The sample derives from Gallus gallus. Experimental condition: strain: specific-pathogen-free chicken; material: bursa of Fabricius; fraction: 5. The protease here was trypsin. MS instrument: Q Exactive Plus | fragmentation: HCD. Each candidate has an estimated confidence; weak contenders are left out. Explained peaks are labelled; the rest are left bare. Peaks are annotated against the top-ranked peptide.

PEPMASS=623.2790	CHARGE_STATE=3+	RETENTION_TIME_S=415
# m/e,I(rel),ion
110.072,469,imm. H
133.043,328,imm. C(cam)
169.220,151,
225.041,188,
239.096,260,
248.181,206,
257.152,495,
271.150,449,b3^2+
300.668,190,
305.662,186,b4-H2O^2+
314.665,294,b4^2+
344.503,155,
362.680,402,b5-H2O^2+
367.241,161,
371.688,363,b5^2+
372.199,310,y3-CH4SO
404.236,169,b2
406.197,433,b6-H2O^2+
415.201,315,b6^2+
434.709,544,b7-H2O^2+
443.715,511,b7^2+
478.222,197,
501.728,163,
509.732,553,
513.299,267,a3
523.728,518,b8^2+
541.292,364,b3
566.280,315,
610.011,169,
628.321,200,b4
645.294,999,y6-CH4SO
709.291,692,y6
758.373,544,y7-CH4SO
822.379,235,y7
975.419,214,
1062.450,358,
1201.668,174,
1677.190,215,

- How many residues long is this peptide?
  15 residues.

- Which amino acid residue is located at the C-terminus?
  Arginine, written R.

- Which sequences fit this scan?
  [TMT6plex]-SSHSNSGC[Carbamidomethyl]IGTDM[Oxidation]NR
How sure: 99%

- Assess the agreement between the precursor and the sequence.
  0.0 ppm, based on a calculated m/z of 623.2790.

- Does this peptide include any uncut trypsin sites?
  No, none.

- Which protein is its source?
  Carboxypeptidase B2 (CPB2, A0A8V0XLF4), residues 243 to 257.